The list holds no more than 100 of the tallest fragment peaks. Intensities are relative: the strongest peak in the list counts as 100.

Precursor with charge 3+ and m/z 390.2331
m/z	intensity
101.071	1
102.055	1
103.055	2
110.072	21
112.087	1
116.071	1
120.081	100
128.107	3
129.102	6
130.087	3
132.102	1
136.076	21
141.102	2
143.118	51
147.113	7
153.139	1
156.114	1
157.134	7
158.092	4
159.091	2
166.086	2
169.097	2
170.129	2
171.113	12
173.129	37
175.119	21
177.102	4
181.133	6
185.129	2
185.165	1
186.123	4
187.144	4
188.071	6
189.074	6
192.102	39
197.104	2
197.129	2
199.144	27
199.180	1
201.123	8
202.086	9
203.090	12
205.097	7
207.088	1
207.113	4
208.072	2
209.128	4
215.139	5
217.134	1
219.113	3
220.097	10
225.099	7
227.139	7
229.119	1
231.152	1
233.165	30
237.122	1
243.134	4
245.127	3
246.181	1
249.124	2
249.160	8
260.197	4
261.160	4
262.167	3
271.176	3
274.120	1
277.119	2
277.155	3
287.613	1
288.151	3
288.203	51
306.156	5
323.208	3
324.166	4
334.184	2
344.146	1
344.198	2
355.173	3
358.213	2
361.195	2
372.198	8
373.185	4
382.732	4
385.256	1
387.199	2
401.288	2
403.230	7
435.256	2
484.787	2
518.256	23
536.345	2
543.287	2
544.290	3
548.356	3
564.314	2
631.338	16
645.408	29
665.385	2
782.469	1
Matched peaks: imm H (110.07), imm R-NH3 (112.09), imm F (120.08), y(1)-NH3 (158.09), a(2) (173.13), y(1) (175.12), b(2) (201.12), y(2)-NH3 (271.18), y(2) (288.20), int VSH-H2O (306.16), y(5)++ (323.21), int VSH (324.17), int PFI (358.21), y(3) (401.29), y(7)++ (435.26), y(8)++ (484.79), y(4) (548.36), y(5) (645.41), y(6) (782.47)
Peptide: SIVSHPFIIR [99%]
Precursor mass error: +0.9 ppm
Share of listed intensity explained: 39%
Species: Saccharomyces cerevisiae
Observed mass: 1167.677 Da

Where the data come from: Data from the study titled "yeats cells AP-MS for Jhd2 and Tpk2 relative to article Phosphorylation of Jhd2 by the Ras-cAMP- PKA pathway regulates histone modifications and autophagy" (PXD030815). The sample analysed here came from Saccharomyces cerevisiae. The sample: material: affinity-purified protein complexes from cell lysate; medium: YPD rich medium; time: grown to OD600 1.0; extract: anti-FLAG or IgG bead affinity purification, on-bead trypsin digest. Proteolytic enzyme: trypsin. Mass spectrometer: Q Exactive HF. Fragmentation method: HCD.